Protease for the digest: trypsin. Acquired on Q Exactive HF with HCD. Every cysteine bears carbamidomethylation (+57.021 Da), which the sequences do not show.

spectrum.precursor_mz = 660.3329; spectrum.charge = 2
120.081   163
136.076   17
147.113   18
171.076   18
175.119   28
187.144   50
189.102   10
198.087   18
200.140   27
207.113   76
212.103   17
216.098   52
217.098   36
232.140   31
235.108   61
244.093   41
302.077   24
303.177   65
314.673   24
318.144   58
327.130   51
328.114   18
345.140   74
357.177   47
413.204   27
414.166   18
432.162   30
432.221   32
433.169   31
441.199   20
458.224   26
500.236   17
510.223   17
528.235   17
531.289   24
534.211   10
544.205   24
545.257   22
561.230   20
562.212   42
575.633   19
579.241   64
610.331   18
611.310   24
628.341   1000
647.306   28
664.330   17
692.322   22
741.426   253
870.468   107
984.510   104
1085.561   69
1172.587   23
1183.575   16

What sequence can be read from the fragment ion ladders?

Precursor m/z 660.3329, charge 2+, neutral mass 1318.651 Da.

y series, read from the C-terminus, starting from water plus a proton (19.018):
y1 175.119: +156.101 = R
y2 232.140: +57.021 = G
y3 303.177: +71.037 = A
y4 432.221: +129.044 = E
y5 531.289: +99.068 = V
y6 628.341: +97.052 = P
y7 741.426: +113.085 = L/I
y8 870.468: +129.042 = E
y9 984.510: +114.042 = N
y10 1085.561: +101.051 = T
y11 1172.587: +87.026 = S
What is left from the last y ion to MH+: 147.07 = F

The b ions, taken from the N-terminus, build up from a proton (1.007):
b2 235.108: +234.101 = maybe A + Y, or F + S, or H + P; order not shown
b(n) 579.241: +344.133 = residues left unassigned
b(n) 692.322: +113.081 = L/I

matched_peptide = FSTNELPVEAGR; calculated_mass = 1318.652 Da. Caveat: nothing in these steps tells L from I.

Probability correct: 99%
Marked peaks: 120.081 -> immonium F, 175.119 -> y1, 198.087 -> int(TN-H2O), 207.113 -> a2, 216.098 -> int(TN), 217.098 -> b2-H2O, 232.140 -> y2, 235.108 -> b2, 244.093 -> int(NE), 303.177 -> y3, 314.673 -> y6^2, 318.144 -> b3-H2O, 327.130 -> int(TNE-H2O), 345.140 -> int(TNE), 357.177 -> int(NEL), 432.221 -> y4, 433.169 -> b4-NH3, 458.224 -> int(TNEL), 531.289 -> y5, 561.230 -> b5-H2O, 562.212 -> b5-NH3, 579.241 -> b5, 610.331 -> y6-H2O, 611.310 -> y6-NH3, 628.341 -> y6, 664.330 -> a6, 692.322 -> b6, 741.426 -> y7, 870.468 -> y8, 984.510 -> y9, 1085.561 -> y10, 1172.587 -> y11